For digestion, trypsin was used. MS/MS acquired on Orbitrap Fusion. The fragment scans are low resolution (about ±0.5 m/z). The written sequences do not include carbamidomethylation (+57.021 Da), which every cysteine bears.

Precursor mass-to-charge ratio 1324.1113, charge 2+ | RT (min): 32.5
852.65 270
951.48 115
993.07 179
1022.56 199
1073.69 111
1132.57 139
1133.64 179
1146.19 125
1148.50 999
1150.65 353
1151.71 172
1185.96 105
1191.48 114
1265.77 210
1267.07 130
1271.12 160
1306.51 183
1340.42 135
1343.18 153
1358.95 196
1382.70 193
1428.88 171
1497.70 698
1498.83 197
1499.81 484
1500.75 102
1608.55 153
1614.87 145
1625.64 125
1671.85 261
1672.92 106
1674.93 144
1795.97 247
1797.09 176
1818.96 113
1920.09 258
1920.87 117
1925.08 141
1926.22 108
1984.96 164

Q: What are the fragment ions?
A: 852.65 (y7); 951.48 (y8); 1022.56 (y9); 1133.64 (y10-NH3); 1146.19 (y21++); 1148.50 (b11); 1150.65 (y10); 1151.71 (y10 iso1); 1265.77 (y11); 1382.70 (b13); 1428.88 (y12); 1497.70 (b14); 1498.83 (b14 iso1); 1499.81 (y13); 1500.75 (y13 iso1); 1614.87 (y14); 1625.64 (b15); 1671.85 (y15); 1672.92 (y15 iso1); 1795.97 (b17); 1797.09 (b17 iso1); 1818.96 (y16); 1920.09 (y17); 1925.08 (b18); 1926.22 (b18 iso1)

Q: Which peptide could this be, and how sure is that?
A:
1. IKDGAQDTFGDAYDQAVEYGENLK (0.99)

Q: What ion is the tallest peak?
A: Ion: b11. m/z: 1148.50. Corresponds to the first 11 residues (IKDGAQDTFGD), charge 1+.